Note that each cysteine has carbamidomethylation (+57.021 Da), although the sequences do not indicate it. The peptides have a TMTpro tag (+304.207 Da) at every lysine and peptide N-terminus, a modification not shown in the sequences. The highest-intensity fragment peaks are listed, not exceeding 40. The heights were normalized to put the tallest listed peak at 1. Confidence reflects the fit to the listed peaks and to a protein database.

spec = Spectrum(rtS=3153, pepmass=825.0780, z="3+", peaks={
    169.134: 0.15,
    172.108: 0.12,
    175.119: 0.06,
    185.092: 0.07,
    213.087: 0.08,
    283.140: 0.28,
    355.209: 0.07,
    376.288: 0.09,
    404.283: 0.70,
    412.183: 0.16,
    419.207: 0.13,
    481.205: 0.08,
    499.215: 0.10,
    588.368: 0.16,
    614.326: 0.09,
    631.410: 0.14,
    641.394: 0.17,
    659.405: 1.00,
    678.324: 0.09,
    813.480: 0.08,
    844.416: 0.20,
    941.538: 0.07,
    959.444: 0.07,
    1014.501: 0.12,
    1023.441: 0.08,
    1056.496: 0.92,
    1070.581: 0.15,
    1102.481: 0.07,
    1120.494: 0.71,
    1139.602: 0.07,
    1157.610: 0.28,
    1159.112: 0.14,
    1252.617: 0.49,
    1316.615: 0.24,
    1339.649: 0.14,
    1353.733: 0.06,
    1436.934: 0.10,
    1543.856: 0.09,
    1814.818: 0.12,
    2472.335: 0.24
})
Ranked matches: {"VPSAPGQESPVPDTESTAPM(ox)R": 0.99}
Explained intensity: 87%
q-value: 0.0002
Peaks accounted for:
  175.119 y1
  185.092 int. PS
  213.087 int. PD
  283.140 int. PGQ
  355.209 y3-CH4SO
  376.288 a1
  404.283 b1
  412.183 int. PGQE
  419.207 y3
  499.215 int. PGQES
  588.368 b3
  614.326 y6-CH4SO
  631.410 a4
  641.394 b4-H2O
  659.405 b4
  678.324 y6
  813.480 b6
  844.416 y8-CH4SO
  941.538 b7
  959.444 y9-CH4SO
  1023.441 y9
  1056.496 y10-CH4SO
  1070.581 b8
  1102.481 y10-H2O
  1120.494 y10
  1139.602 b9-H2O
  1157.610 b9
  1252.617 y12-CH4SO
  1316.615 y12
  1339.649 y13-CH4SO
  1353.733 b11
  1814.818 y17

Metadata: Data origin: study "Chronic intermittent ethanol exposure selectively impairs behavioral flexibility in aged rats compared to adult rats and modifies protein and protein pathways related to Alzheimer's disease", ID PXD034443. Organism(s): Rattus norvegicus. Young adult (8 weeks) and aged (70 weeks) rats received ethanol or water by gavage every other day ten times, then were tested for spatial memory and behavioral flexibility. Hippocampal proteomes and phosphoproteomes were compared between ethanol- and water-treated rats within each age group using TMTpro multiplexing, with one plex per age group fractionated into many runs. Conditions of this sample: material: hippocampus; time: young adult (8 weeks old at start); tmt mix: ethanol gavage and water gavage rats; fraction: 14. The protein sample was treated with trypsin for digestion. The experiment used Q Exactive HF as its mass spectrometer.